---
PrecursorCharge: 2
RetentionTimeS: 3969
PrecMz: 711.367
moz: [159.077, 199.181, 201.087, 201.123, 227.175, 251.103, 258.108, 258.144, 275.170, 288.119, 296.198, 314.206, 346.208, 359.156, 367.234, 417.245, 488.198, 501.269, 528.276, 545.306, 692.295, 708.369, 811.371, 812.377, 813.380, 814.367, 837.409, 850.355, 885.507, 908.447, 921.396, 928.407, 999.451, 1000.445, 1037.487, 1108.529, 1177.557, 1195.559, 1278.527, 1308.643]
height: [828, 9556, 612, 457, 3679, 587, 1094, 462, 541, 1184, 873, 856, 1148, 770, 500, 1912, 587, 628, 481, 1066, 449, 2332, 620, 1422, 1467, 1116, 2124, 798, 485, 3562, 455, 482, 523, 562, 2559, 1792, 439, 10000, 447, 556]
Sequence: IISAEAEYQAAQK, probability 0.99
Modified residues: none
Formula: C62H100N16O22
Theoretical neutral mass: 1420.7198 Da
Matched intensity: 80%
Cleavages seen: 11 of 12
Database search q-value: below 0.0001
Protein: Protein QmcA (ebs, O67057)
Position in protein: 188-200
Measured neutral mass: 1420.719 Da
Residues whose order the peaks leave open: Q12-K13
Annotation: 159.077: int(SA), 199.181: a2, 201.087: int(AE), 201.123: int(IS), 227.175: b2, 258.144: y2-NH3, 275.170: y2, 288.119: int(SAE), 296.198: b3-H2O, 314.206: b3, 346.208: y3, 359.156: int(SAEA), 367.234: b4-H2O, 417.245: y4, 528.276: y5-NH3, 545.306: y5, 708.369: y6, 837.409: y7, 908.447: y8, 1037.487: y9, 1108.529: y10, 1177.557: y11-H2O, 1195.559: y11, 1308.643: y12

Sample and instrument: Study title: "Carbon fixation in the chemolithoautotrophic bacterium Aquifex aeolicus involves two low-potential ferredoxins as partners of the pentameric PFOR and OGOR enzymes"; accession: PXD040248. The sample analysed here came from Aquifex aeolicus. Conditions of this sample: strain: VF5; material: cells; medium: SME mineral medium with thiosulfate under H2/CO2; time: late exponential phase; extract: total protein extract (5% SDS), S-Trap digestion. The protease here was trypsin. Measured on Q Exactive (HCD).